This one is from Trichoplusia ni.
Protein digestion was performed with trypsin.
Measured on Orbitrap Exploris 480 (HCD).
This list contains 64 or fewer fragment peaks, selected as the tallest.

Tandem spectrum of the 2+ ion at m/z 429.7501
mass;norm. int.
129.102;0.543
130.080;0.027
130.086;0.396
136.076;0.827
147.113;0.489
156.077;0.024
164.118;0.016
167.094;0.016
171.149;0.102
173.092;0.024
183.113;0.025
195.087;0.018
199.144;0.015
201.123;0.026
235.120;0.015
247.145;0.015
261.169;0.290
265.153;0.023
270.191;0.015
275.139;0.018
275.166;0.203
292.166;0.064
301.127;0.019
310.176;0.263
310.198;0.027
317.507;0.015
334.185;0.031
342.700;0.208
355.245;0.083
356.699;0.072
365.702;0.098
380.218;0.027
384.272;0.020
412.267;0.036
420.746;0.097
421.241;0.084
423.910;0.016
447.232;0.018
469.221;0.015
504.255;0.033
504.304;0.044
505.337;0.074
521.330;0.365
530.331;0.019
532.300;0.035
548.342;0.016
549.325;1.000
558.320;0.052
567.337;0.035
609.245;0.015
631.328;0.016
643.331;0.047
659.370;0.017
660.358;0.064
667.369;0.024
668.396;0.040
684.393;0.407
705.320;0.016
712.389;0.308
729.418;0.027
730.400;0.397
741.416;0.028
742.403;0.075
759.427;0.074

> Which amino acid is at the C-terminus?
Residue: lysine (K).

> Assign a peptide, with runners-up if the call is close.
1) VVRGHYK	confident

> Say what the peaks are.
129.102: y1-18, 130.086: y1-17, 136.076: imm. Y, 147.113: y1, 167.094: GH-28 internal, 171.149: a2, 195.087: GH internal, 199.144: b2, 275.166: b5^2, 292.166: y2-18, 301.127: HY internal, 310.176: y2, 355.245: b3, 356.699: b6^2, 380.218: y6^2, 384.272: a4, 412.267: b4, 420.746: parent-18^2, 421.241: parent-17^2, 447.232: y3, 504.255: y4, 521.330: a5, 532.300: b5-17, 549.325: b5, 643.331: y5-17, 660.358: y5, 684.393: a6, 712.389: b6, 742.403: y6-17, 759.427: y6

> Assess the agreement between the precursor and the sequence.
The theoretical value, m/z 429.7509, yields a relative error of -1.8 ppm.

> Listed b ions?
b2, b3, b4, b5 and b6.

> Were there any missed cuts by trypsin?
The enzyme failed to cut after R3, giving a count of 1.